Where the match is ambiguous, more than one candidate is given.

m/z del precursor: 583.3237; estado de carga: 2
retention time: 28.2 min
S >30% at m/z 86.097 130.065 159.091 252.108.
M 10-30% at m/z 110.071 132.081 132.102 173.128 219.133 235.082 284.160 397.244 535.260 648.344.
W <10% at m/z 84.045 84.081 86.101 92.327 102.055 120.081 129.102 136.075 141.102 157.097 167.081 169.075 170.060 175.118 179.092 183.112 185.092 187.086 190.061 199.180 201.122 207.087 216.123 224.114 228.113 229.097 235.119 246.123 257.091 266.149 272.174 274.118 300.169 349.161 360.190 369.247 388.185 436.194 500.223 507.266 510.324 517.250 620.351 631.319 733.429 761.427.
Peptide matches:
1. NHPSVIIWSL [very high]
Molecular formula: C55H84N14O14
Calculated mass: 1164.6291 Da
Backbone bonds with an ion: 8 of 9
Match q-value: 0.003
Neutral mass: 1164.633 Da
Peptide ends: one end was not made by the enzyme
Residues whose order the peaks leave open: N1-H2
Peak assignments:
mz,ion
132.102,y1
219.133,y2
252.108,b2
349.161,b3
436.194,b4
535.260,b5
648.344,b6
761.427,b7
201.122,y2-H2O
235.082,b2-NH3
517.250,b5-H2O
631.319,b6-NH3
224.114,a2
507.266,a5
620.351,a6
733.429,a7
157.097,int(PS-CO)
167.081,int(PS-H2O)
185.092,int(PS)
235.119,int(HP)
246.123,int(WS-CO)
266.149,int(PSV-H2O)
272.174,int(IW-CO)
274.118,int(WS)
284.160,int(PSV)
300.169,int(IW)
397.244,int(PSVI)
510.324,int(PSVII)
86.097,Imm-L/I
110.071,Imm-H
159.091,Imm-W

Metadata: The enzyme used for digestion was trypsin. Fragmentation was carried out by HCD.